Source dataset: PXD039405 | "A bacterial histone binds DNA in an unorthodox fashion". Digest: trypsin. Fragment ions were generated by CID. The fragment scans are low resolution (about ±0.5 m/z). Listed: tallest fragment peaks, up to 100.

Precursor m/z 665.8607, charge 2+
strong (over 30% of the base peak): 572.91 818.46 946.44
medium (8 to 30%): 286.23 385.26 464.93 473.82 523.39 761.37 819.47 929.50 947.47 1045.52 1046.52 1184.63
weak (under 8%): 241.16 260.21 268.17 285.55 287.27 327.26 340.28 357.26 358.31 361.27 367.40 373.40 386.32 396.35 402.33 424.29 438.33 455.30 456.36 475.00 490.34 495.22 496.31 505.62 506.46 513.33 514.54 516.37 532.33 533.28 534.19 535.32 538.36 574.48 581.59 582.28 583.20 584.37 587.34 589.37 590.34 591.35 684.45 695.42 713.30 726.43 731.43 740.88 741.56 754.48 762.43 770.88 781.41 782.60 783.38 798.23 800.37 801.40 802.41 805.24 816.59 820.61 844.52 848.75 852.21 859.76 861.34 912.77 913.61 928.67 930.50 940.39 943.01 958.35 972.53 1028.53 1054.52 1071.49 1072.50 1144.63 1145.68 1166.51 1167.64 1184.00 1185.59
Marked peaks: y2+ at 260.21 | y3+ at 373.40 | y4+ at 533.28 | y5+ at 590.34 | y7+ at 761.37 | y8+ at 818.46 | y9+ at 946.44 | y9++ at 473.82 | y10+ at 1045.52 | y10++ at 523.39 | y11+ at 1144.63 | y11++ at 572.91 | b3+ at 286.23 | b4+ at 385.26 | b5+ at 513.33 | b10+ at 958.35 | b11+ at 1071.49 | b12+ at 1184.63 | y8-NH3+ at 801.40 | y9-NH3+ at 929.50 | b3-H2O+ at 268.17 | b4-H2O+ at 367.40 | b5-H2O+ at 495.22 | b12-NH3+ at 1167.64 | a4+ at 357.26 | b4+ isotope at 386.32 | y4+ isotope at 534.19 | y5+ isotope at 591.35 | y7+ isotope at 762.43 | y8-NH3+ isotope at 802.41 | y8+ isotope at 819.47 | y9+ isotope at 947.47 | y10+ isotope at 1046.52 | b11+ isotope at 1072.50 | y11+ isotope at 1145.68 | b12+ isotope at 1185.59
Likeliest peptide: SVVVQGNGGC[+57.0215]LLK (99%)
Formula: C56H99N17O18S | Monoisotopic mass: 1329.7075 Da | Intensity explained: 77% | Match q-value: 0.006 | Species: Bdellovibrio bacteriovorus | Neutral mass: 1329.707 Da